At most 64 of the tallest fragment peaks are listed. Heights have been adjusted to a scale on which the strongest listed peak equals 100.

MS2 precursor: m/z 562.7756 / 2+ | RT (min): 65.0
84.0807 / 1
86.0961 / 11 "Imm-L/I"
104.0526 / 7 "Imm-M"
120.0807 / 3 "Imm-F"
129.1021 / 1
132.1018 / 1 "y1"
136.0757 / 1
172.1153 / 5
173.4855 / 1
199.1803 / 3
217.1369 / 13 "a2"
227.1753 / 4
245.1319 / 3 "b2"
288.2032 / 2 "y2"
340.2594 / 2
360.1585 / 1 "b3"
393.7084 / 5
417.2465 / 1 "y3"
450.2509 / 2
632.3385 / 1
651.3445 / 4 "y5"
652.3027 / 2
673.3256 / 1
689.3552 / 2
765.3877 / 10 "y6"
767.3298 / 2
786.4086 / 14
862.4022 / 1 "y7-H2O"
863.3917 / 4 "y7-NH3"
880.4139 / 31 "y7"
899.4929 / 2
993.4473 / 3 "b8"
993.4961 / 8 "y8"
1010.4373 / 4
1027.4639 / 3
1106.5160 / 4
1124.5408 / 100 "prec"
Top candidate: MLDNSFERL, 99%
PTMs: none | Elemental formula: C48H77N13O16S | Calculated mass: 1123.5332 Da | Error: +3.1 ppm | Cleavages seen: 7 of 8 | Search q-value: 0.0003 | Species: Homo sapiens
Apparently also in the isolation window: LLLPGSQERL (2+, m/z 563.34): b2 227.1753, b3 340.2594, y5 632.3385, y6 689.3552, y7 786.4086, y8 899.4929

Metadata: Species sampled: Homo sapiens. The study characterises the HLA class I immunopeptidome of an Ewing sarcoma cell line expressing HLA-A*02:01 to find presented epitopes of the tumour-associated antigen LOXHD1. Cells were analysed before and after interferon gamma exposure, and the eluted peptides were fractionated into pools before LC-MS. Sample conditions: run type: fraction series; strain: SK-N-MC expressing HLA-A*02:01; material: cells; health: Ewing sarcoma; treatment: untreated; extract: HLA class I peptides (bb7.2 immunoprecipitation); fraction: 3. No digest: the peptides were measured without adding a protease. The experiment used Orbitrap Fusion as its mass spectrometer.